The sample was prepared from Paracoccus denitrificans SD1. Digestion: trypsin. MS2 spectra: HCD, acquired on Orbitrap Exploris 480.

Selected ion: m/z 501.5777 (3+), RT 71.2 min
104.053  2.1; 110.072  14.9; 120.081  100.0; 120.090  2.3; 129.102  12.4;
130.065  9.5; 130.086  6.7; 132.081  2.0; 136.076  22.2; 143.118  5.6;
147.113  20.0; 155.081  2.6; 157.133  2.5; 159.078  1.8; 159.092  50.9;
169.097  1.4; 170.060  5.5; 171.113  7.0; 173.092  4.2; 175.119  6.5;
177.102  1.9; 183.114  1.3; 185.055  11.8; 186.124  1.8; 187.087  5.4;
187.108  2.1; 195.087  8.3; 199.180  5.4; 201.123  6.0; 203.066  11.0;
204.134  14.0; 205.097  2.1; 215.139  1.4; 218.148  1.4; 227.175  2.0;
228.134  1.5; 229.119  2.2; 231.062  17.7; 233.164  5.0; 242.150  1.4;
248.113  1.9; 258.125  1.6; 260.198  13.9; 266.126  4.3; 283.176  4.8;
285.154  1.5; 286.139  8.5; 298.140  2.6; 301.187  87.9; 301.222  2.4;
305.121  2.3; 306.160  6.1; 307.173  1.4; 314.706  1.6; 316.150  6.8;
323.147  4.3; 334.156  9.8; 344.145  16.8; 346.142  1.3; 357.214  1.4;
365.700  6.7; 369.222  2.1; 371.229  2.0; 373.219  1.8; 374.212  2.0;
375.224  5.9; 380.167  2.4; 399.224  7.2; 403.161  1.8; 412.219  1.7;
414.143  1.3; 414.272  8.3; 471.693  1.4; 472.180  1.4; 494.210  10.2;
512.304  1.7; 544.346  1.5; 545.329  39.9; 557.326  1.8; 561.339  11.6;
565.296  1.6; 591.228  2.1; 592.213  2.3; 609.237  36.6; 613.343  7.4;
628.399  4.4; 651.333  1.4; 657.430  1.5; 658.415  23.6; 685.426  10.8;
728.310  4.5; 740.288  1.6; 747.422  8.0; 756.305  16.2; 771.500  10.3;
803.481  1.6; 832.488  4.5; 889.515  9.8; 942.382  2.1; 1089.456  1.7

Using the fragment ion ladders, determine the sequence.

For the precursor at m/z 501.5777 in charge state 3+, the neutral mass is 1501.711 Da.

y ions: C-terminus first, starting mass water plus a proton (19.018):
y1 147.113: +128.095 = K
y2 204.134: +57.021 = G
y3 301.187: +97.053 = P
y4 414.272: +113.085 = L/I
y5 561.339: +147.067 = F
y6 747.422: +186.083 = W
Interval from the last y ion to the full peptide (MH+): 755.30 = a gap of unknown composition

Take a proton (1.007) as the start and read the b series from the N-terminus:
b2 195.087: +194.080 = a gap that could be G + H
b3 266.126: +71.039 = A
b4 323.147: +57.021 = G
b5 380.167: +57.020 = G
b6 494.210: +114.043 = N
b7 609.237: +115.027 = D
b8 756.305: +147.068 = F
b9 942.382: +186.077 = W
b10 1089.456: +147.074 = F

From these steps alone: (194.080 Da)AGGNDFWFLPGK. I and L are not distinguished.

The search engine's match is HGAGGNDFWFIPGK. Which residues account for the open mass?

194.080: HG, 194.080 by calculation
Whole peptide: calculated 1501.710 Da, measured 1501.711.

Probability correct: 0.99
Matched peaks: 120.081 = F immonium | 301.187 = y3 | 159.092 = W immonium | 609.237 = b7 | 147.113 = y1 | 756.305 = b8 | 110.072 = H immonium | 204.134 = y2 | 129.102 = y1-H2O | 561.339 = y5 | 494.210 = b6 | 334.156 = int(FW) | 195.087 = b2 | 414.272 = y4 | 747.422 = y6 | 130.086 = y1-NH3 | 365.700 = y6-NH3²⁺ | 306.160 = int(FW-CO) | 283.176 = y3-H2O | 728.310 = a8 | 323.147 = b4 | 266.126 = b3 | 155.081 = int(PG) | 380.167 = b5 | 305.121 = b7²⁺ | 592.213 = b7-NH3 | 591.228 = b7-H2O | 942.382 = b9 | 187.108 = y2-NH3 | 374.212 = y6²⁺ | 248.113 = b3-H2O | 186.124 = y2-H2O | 1089.456 = b10 | 471.693 = b9²⁺